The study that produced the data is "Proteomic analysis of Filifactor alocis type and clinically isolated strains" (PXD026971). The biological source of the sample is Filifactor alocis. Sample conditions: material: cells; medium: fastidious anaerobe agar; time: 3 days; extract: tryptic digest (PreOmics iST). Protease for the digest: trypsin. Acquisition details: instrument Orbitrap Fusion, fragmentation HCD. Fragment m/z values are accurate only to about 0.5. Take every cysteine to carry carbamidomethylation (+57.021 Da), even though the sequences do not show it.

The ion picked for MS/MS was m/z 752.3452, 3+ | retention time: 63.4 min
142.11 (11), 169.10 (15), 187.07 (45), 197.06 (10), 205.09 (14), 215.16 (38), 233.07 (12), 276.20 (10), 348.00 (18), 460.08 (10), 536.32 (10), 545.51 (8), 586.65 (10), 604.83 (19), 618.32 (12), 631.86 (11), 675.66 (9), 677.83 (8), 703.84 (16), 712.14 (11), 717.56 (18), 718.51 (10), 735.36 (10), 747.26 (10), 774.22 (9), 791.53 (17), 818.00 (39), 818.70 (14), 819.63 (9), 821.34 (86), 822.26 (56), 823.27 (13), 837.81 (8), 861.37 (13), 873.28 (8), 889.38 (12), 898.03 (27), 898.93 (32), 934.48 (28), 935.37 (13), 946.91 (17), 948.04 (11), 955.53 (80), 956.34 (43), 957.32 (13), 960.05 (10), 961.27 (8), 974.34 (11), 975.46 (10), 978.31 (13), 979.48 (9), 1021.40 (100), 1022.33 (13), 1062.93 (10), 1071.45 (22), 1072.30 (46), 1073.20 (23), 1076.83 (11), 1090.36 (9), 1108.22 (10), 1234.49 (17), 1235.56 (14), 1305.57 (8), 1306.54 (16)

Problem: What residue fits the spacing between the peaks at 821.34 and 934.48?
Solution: The two peaks differ by 113.14; this matches leucine or isoleucine (L/I), residue mass 113.08.

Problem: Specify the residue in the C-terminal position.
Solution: The residue is arginine (R).

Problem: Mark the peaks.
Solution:
1021.40 → b10
821.34 → y7
955.53 → y17 2+
187.07 → a2
818.00 → y15 2+
215.16 → b2
934.48 → y8
898.03 → y16 2+
1071.45 → y9 or y19 2+
717.56 → y13 2+
1234.49 → y10
1235.56 → y10 13C
861.37 → b8-H2O
935.37 → y8 13C
1022.33 → b10 13C
197.06 → b2-H2O
536.32 → y9 2+
774.22 → y14 2+
1305.57 → y11

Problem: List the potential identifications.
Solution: LTMDCSNGAAYHIAPEVYSR (99%)

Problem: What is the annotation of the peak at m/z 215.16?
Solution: Peak m/z 215.16 -> b2: the first 2 residues (LT), charge 1+.

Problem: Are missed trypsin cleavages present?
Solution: No, none.